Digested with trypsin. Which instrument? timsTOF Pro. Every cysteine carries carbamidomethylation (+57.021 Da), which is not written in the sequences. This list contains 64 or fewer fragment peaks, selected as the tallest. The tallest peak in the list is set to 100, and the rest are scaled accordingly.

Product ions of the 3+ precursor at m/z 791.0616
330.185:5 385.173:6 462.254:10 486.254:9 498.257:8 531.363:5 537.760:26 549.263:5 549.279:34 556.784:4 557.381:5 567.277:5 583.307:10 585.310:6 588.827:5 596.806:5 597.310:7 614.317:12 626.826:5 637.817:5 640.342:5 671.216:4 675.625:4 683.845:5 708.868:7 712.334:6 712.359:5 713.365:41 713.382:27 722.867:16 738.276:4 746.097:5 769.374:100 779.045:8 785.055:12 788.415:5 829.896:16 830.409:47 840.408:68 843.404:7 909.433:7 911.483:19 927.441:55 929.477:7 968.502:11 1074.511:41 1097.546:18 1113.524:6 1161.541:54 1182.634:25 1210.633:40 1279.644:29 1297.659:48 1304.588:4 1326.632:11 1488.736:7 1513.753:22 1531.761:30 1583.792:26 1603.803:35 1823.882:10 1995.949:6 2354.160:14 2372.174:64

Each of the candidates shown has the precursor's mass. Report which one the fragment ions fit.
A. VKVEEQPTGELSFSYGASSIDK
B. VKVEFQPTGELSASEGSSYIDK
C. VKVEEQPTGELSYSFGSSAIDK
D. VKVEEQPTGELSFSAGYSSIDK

The answer is D, VKVEEQPTGELSFSAGYSSIDK.

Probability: 99%
Explained peaks:
* 462.254 = y4
* 712.359 = y6
* 769.374 = y7
* 840.408 = y8
* 927.441 = y9
* 1074.511 = y10
* 537.760 = y10 2+
* 1161.541 = y11
* 637.817 = y12 2+
* 829.896 = y16 2+
* 713.382 = b6
* 911.483 = b8
* 968.502 = b9
* 1097.546 = b10
* 1210.633 = b11
* 1297.659 = b12
* 722.867 = b13 2+
* 1531.761 = b14
* 830.409 = b16 2+
* 909.433 = y9-H2O
* 596.806 = b11-H2O 2+
* 597.310 = b11-NH3 2+
* 1279.644 = b12-H2O
* 1513.753 = b14-H2O
* 1182.634 = a11
* 785.055 = p-H2O 3+
* 385.173 = int PTGE
* 486.254 = int KVEE
* 498.257 = int PTGEL